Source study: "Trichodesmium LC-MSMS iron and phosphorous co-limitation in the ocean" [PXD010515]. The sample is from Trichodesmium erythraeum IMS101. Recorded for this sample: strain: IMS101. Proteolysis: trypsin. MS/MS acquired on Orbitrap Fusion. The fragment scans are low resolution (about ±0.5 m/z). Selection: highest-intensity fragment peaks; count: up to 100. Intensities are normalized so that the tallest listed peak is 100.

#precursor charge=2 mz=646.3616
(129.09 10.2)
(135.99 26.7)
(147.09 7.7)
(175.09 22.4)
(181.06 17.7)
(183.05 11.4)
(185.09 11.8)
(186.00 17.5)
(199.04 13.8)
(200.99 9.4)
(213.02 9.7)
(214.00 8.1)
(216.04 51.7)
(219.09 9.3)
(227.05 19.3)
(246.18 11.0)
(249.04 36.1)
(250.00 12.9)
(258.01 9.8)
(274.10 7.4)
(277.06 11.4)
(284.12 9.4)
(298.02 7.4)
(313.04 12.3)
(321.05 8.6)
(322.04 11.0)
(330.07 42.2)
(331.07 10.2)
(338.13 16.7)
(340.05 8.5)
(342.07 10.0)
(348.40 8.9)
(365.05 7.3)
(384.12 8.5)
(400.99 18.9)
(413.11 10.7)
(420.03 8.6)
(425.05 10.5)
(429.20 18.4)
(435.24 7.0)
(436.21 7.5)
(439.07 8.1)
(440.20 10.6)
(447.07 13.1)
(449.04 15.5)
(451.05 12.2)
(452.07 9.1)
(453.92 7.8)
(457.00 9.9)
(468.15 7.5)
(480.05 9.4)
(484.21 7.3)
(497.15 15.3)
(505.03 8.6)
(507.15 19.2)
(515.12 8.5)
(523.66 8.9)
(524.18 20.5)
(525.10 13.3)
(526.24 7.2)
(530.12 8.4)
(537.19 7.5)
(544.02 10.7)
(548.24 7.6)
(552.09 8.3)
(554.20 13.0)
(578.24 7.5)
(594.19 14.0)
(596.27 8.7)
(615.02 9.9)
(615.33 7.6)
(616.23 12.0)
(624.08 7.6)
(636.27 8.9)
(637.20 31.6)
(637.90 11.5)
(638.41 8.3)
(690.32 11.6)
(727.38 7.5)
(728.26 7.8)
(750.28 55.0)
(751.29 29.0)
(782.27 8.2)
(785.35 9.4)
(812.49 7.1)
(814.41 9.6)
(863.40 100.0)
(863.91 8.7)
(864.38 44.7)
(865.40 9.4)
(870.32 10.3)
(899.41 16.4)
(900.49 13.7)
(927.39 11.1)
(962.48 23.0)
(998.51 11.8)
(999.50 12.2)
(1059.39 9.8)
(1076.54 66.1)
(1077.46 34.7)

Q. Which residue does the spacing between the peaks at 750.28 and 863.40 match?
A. With a residue mass of 113.08, leucine or isoleucine (L/I) matches the gap of 113.12.

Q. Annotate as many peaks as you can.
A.
175.09 y1 +R
338.13 y2 +Y
524.18 y3 +W
750.28 y5 +IL
863.40 y6 +I
962.48 y7 +V
1076.54 y8 +N
216.04 b2 +SQ
330.07 b3 +N
429.20 b4 +V
321.05 y2-NH3
507.15 y3-NH3
199.04 b2-NH3
313.04 b3-NH3
135.99 Imm-Y
751.29 y5 iso1
1077.46 y8 iso1

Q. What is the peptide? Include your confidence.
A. SQNVIILWYR
Assignment confidence: secure
Also possible: none close

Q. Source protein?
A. Cryptochrome DASH (Tery_4538, Q10W56), residues 2 to 11.

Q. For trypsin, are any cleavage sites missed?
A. Missed sites: 0.

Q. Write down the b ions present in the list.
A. b2, b3 and b4.